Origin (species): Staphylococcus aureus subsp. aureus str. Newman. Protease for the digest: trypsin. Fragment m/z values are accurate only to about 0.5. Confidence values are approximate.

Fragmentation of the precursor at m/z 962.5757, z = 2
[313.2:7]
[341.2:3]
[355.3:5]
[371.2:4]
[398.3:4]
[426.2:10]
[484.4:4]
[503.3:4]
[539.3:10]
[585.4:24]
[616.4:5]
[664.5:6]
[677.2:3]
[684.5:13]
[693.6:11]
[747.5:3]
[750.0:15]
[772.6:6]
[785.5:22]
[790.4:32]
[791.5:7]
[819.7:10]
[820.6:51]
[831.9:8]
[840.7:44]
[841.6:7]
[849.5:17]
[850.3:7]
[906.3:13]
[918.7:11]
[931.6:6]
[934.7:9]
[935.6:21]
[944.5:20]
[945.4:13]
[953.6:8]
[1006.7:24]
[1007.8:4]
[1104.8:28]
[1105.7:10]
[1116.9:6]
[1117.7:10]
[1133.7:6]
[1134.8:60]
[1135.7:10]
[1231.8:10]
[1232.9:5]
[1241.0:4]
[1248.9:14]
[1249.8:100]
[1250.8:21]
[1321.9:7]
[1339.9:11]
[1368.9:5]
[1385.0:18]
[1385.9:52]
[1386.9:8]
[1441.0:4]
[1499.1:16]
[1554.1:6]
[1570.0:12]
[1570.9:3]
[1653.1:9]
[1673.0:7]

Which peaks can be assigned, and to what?
- 371.2: y3 +VSR[+10.0083]
- 484.4: y4 +L
- 585.4: y5 +T
- 684.5: y6 +V
- 820.6: y7 +K[+8.0142]
- 935.6: y8 +D
- 1006.7: y9 +A
- 1134.8: y10 +Q
- 1249.8: y11 +D
- 1385.9: y12 +K[+8.0142]
- 693.6: y12++
- 1499.1: y13 +L
- 750.0: y13++
- 1570.0: y14 +A
- 785.5: y14++
- 849.5: y15++ +Q
- 906.3: y16++ +I
- 355.3: b3 +IIQ
- 539.3: b5 +AL
- 790.4: b7 +K[+8.0142]D
- 918.7: b8 +Q
- 1104.8: b10 +AD
- 1241.0: b11 +K[+8.0142]
- 1339.9: b12 +V
- 1441.0: b13 +T
- 1554.1: b14 +L
- 1653.1: b15 +V
- 1116.9: y10-H2O
- 1117.7: y10-NH3
- 1231.8: y11-H2O
- 1368.9: y12-NH3
- 840.7: y15-H2O++
- 772.6: b7-H2O
- 1321.9: b12-H2O
- 398.3: a4
- 953.6: parent-H2O++
- 791.5: b7 isotope
- 1007.8: y9 isotope
- 1105.7: b10 isotope
- 1135.7: y10 isotope
- 1232.9: y11-H2O isotope
- 1250.8: y11 isotope
- 1386.9: y12 isotope
- 1570.9: y14 isotope

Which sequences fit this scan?
1) IIQALK[+8.0142]DQADK[+8.0142]VTLVSR[+10.0083] 99%

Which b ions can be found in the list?
b3, b5, b7, b8, b10, b11, b12, b13, b14 and b15.

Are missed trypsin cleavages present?
No site was missed.

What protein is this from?
Ornithine aminotransferase 2 (rocD2, P60297), residues 61 to 77.

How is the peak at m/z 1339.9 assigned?
The ion b12 accounts for m/z 1339.9: the first 12 residues (IIQALKDQADKV), charge 1+.